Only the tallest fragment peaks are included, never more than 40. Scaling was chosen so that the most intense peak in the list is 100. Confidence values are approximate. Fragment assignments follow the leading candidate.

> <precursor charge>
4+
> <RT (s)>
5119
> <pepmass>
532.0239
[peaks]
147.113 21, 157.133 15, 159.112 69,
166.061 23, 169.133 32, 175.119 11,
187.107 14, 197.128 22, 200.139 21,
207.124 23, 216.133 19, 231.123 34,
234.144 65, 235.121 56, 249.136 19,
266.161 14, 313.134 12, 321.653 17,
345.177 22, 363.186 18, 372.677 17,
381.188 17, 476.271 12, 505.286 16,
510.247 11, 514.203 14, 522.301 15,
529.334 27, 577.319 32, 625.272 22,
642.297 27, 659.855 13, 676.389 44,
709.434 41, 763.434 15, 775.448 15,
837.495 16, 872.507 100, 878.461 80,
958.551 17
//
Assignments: 147.113: y1, 234.144: y2, 363.186: y3, 476.271: y4, 577.319: y5, 676.389: y6, 775.448: y7, 872.507: y8, 505.286: y9^2, 266.161: b2, 642.297: b5, 321.653: b5^2, 216.133: y2-H2O, 345.177: y3-H2O, 659.855: y12-H2O^2, 249.136: b2-NH3, 510.247: b4-NH3, 625.272: b5-NH3, 169.133: int. PV-CO, 197.128: int. PV, 514.203: int. HFND
Matches:
#1 KHFNDFETPHPVVTIESK [firm, 99%]
Elemental formula: C97H145N25O29 | Protein: Low-affinity Fe(2+) transport protein (FET4, P40988) | Residues: 323-340 | Measured neutral mass: 2124.066 Da | Residues the ladder does not order: K1-H2, F3-D5, F6-P9

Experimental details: The material is from Saccharomyces cerevisiae. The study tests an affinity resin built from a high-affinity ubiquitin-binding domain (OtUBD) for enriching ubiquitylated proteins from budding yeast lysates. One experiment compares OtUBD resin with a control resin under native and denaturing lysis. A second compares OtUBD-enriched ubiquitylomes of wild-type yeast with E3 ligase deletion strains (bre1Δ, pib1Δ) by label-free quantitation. The protease used was trypsin. MS used: Q Exactive.